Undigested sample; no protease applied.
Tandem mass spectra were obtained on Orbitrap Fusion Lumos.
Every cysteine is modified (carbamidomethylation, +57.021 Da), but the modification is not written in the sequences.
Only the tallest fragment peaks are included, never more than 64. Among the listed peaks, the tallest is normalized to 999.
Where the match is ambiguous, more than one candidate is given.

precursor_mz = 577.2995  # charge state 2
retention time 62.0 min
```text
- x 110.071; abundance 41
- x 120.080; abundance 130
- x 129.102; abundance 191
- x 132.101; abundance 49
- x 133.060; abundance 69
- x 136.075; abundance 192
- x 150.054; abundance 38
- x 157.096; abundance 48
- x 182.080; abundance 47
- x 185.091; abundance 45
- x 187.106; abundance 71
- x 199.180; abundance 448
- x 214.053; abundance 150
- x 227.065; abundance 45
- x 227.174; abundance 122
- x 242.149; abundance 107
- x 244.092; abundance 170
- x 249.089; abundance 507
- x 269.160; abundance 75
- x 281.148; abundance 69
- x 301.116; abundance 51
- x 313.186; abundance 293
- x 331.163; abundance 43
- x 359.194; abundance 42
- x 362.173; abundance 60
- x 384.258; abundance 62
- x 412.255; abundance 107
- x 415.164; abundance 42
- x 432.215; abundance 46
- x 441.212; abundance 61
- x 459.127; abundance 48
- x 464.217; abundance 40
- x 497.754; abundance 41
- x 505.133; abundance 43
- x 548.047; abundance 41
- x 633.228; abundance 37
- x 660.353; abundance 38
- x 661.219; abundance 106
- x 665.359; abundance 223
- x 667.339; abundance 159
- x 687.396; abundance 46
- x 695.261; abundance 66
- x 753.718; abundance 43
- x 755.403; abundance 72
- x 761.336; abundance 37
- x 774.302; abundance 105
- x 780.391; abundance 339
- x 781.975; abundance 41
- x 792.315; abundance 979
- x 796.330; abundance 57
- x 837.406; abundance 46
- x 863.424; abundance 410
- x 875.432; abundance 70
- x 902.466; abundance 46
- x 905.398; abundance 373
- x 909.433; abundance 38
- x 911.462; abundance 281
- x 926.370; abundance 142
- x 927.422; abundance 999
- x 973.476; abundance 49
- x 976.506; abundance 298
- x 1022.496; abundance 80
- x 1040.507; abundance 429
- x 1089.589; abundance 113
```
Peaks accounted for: 132.101 [y1], 665.359 [y5], 780.391 [y6], 927.422 [y7], 464.217 [y7(2+)], 1040.507 [y8], 227.174 [b2], 875.432 [b7], 1022.496 [b8], 863.424 [y7-CH4SO], 432.215 [y7-CH4SO(2+)], 976.506 [y8-CH4SO], 199.180 [a2], 120.080 [imm. F]
Candidate: ILM(ox)DERTFL
How sure: secure, 99%
Chemical formula: C51H84N12O16S | Intensity explained: 39% | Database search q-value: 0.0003 | Measured neutral mass: 1152.584 Da | Order not shown by the fragments: E5-T7